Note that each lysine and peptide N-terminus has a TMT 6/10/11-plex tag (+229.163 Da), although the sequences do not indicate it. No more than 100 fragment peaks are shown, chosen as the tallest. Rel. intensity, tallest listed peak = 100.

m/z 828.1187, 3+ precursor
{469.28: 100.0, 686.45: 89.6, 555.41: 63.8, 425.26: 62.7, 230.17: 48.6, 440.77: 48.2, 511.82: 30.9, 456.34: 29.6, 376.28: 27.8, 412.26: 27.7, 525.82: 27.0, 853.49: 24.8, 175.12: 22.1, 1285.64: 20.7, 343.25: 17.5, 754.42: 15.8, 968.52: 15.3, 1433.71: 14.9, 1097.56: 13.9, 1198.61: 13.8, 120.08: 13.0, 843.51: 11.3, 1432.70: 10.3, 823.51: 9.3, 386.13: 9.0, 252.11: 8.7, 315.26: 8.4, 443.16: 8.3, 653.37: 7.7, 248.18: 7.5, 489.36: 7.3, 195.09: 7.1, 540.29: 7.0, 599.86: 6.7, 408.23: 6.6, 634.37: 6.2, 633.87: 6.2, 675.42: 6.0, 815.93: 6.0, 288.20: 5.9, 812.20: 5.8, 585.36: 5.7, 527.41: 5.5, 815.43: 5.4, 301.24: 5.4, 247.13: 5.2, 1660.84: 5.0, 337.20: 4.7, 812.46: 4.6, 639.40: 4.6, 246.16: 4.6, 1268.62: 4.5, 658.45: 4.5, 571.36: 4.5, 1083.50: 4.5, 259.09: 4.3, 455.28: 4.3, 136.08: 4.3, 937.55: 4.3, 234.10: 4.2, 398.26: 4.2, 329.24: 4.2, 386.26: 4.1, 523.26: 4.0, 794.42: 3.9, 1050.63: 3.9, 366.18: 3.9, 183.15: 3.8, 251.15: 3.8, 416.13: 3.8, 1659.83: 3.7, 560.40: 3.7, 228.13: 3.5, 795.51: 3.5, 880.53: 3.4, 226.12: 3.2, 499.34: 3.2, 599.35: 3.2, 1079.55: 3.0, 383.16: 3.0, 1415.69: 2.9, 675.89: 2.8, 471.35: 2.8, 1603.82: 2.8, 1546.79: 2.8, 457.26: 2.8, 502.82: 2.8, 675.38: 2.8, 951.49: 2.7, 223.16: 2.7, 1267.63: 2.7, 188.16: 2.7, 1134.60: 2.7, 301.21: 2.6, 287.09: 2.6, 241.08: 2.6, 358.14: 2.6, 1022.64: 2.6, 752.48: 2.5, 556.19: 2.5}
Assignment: ILVMHGGLFSTEDVTLDHIR (very strong, 99%)
Mods: only the fixed ones; Calculated monoisotopic mass: 2481.3253 Da; Share of listed intensity explained: 76%; Backbone bonds with an ion: 19 of 19; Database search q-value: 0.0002; Organism: Drosophila melanogaster; Neutral mass: 2481.334 Da; Order taken from the database: none
Interpreted peaks:
m/z 120.08: immonium F
m/z 175.12: y1
m/z 195.09: int HG
m/z 223.16: int HI-28
m/z 228.13: int GGL
m/z 230.17: cleaved tag
m/z 251.15: int HI
m/z 252.11: int HGG
m/z 288.20: y2
m/z 315.26: a1
m/z 343.25: b1
m/z 366.18: int LDH
m/z 408.23: y3-17
m/z 412.26: b5(2+)
m/z 425.26: y3
m/z 440.77: b6(2+)
m/z 456.34: b2
m/z 469.28: b7(2+)
m/z 523.26: y4-17
m/z 525.82: b8(2+)
m/z 527.41: a3
m/z 540.29: y4
m/z 555.41: b3
m/z 599.35: b9(2+)
m/z 633.87: b10-18(2+)
m/z 634.37: b10-18(2+) M+1
m/z 653.37: y5
m/z 658.45: a4
m/z 686.45: b4
m/z 754.42: y6
m/z 795.51: a5
m/z 815.43: b13(2+)
m/z 815.93: b13(2+) M+1
m/z 823.51: b5
m/z 853.49: y7
m/z 880.53: b6
m/z 937.55: b7
m/z 951.49: y8-17
m/z 968.52: y8
m/z 1022.64: a8
m/z 1050.63: b8
m/z 1079.55: y9-18
m/z 1097.56: y9
m/z 1198.61: y10
m/z 1267.63: y11-18
m/z 1285.64: y11
m/z 1415.69: y12-17
m/z 1432.70: y12
m/z 1433.71: y12 M+1
m/z 1659.83: y15
m/z 1660.84: y15 M+1

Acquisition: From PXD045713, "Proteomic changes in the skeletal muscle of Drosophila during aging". Biological source: Drosophila melanogaster. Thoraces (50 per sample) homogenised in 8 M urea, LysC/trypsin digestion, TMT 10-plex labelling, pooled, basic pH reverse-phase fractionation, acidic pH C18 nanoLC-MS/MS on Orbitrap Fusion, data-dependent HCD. Recorded for this sample: run type: fraction series; strain: w1118; material: thorax (skeletal muscle), male; mixed conditions: age 1 week and 8 weeks; fraction: 12. Proteins were digested with trypsin. Fragment spectra were generated by HCD and measured on Orbitrap Fusion.